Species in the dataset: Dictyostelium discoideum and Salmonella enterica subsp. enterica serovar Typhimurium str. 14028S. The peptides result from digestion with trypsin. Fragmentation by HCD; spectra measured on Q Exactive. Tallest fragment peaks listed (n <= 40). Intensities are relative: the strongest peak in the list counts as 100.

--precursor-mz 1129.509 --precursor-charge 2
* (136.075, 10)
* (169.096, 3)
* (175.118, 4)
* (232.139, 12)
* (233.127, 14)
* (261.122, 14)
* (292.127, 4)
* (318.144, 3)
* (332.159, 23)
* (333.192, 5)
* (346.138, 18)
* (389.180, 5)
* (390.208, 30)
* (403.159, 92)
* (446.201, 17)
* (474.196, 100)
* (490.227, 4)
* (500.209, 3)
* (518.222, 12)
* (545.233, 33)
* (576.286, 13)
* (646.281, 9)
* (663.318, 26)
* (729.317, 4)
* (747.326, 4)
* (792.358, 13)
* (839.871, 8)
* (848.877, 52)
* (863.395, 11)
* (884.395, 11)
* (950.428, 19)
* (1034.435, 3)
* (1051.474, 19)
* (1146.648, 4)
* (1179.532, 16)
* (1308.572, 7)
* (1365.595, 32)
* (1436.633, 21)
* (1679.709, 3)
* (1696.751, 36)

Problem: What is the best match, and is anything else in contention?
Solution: QAYGAAPYAGEQTSAESWGTGR (prob. 99%)

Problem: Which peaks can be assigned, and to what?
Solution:
ion	m/z
b5-NH3	474.196
b4-NH3	403.159
y16²⁺	848.877
y16	1696.751
b6-NH3	545.233
y13	1365.595
y4	390.208
y6	663.318
APY internal	332.159
y14	1436.633
y10	1051.474
b10	950.428
b3-NH3	346.138
y11	1179.532
PY-CO internal	233.127
PY internal	261.122
y7	792.358
y5	576.286
PYAGE internal	518.222
y2	232.139
y17²⁺	884.395
y8	863.395
imm(Y)	136.075
PYAGEQ internal	646.281
y16-H2O²⁺	839.871
b13	1308.572
PYAG internal	389.180
AYG internal	292.127
y1	175.118
AP internal	169.096
y16-NH3	1679.709

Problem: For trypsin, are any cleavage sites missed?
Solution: The peptide contains none.

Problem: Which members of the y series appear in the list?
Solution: y1, y2, y4, y5, y6, y7, y8, y10, y11, y13, y14, y16 and y17.

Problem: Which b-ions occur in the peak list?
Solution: b10 and b13.

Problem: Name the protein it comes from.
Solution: Large ribosomal subunit protein uL4 (rpl4, Q54Z69, Dictyostelium discoideum), residues 48 to 69.